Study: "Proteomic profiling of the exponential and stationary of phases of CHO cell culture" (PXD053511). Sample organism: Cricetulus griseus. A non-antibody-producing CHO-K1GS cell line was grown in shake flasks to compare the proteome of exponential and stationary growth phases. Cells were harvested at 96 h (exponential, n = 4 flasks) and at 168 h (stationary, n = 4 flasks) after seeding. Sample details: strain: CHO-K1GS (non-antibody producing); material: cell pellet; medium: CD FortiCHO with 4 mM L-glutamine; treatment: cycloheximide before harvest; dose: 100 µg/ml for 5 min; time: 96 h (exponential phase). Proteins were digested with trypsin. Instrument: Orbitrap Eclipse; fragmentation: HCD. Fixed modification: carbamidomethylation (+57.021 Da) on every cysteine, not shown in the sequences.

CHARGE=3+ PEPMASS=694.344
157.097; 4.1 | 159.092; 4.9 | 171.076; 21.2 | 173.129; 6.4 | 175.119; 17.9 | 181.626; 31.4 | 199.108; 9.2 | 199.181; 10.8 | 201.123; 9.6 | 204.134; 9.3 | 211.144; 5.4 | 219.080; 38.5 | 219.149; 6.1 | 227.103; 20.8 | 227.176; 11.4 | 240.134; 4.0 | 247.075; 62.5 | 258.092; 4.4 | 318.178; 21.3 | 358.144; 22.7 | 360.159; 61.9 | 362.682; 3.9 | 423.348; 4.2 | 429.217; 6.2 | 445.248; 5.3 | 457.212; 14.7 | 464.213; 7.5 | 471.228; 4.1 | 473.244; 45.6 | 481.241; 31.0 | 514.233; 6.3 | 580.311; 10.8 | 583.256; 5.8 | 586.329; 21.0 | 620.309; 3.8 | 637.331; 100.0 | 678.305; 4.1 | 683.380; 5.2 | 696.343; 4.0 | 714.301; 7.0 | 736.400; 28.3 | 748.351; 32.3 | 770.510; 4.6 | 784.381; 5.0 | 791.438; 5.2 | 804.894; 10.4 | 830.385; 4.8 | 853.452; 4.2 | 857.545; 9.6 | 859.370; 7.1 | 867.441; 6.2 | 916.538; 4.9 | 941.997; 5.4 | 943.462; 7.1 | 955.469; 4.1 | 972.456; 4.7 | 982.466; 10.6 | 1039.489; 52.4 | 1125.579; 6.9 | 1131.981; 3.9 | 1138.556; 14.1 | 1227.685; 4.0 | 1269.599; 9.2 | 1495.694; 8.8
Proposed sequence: DMIILPEMVGS[Formyl]MVGVYNGK [90%]
Theoretical neutral mass: 2080.0043 Da
Explained intensity: 77%
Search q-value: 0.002
Measured neutral mass: 2080.010 Da
Order not fixed by the main ion series: D1-M2, G18-K19
Ions assigned:
157.097; 4.1 (VG internal) | 159.092; 4.9 (n/a) | 171.076; 21.2 (n/a) | 173.129; 6.4 (n/a) | 175.119; 17.9 (n/a) | 181.626; 31.4 (n/a) | 199.108; 9.2 (PE-CO internal) | 199.181; 10.8 (II-CO internal) | 201.123; 9.6 (n/a) | 204.134; 9.3 (y2) | 211.144; 5.4 (LP internal) | 219.080; 38.5 (a2) | 219.149; 6.1 (n/a) | 227.103; 20.8 (PE internal) | 227.176; 11.4 (II internal) | 240.134; 4.0 (n/a) | 247.075; 62.5 (b2) | 258.092; 4.4 (n/a) | 318.178; 21.3 (y3) | 358.144; 22.7 (PEM internal) | 360.159; 61.9 (b3) | 362.682; 3.9 (n/a) | 423.348; 4.2 (n/a) | 429.217; 6.2 (n/a) | 445.248; 5.3 (a4) | 457.212; 14.7 (PEMV internal) | 464.213; 7.5 (y4-NH3) | 471.228; 4.1 (LPEM internal) | 473.244; 45.6 (b4) | 481.241; 31.0 (y4) | 514.233; 6.3 (PEMVG internal) | 580.311; 10.8 (y5) | 583.256; 5.8 (n/a) | 586.329; 21.0 (b5) | 620.309; 3.8 (y6-NH3) | 637.331; 100.0 (y6) | 678.305; 4.1 (n/a) | 683.380; 5.2 (b6) | 696.343; 4.0 (n/a) | 714.301; 7.0 (n/a) | 736.400; 28.3 (y7) | 748.351; 32.3 (y14^2) | 770.510; 4.6 (n/a) | 784.381; 5.0 (n/a) | 791.438; 5.2 (n/a) | 804.894; 10.4 (y15^2) | 830.385; 4.8 (n/a) | 853.452; 4.2 (n/a) | 857.545; 9.6 (n/a) | 859.370; 7.1 (n/a) | 867.441; 6.2 (y8) | 916.538; 4.9 (n/a) | 941.997; 5.4 (n/a) | 943.462; 7.1 (b8) | 955.469; 4.1 (n/a) | 972.456; 4.7 (n/a) | 982.466; 10.6 (y9) | 1039.489; 52.4 (y10) | 1125.579; 6.9 (n/a) | 1131.981; 3.9 (n/a) | 1138.556; 14.1 (y11) | 1227.685; 4.0 (n/a) | 1269.599; 9.2 (y12) | 1495.694; 8.8 (y14)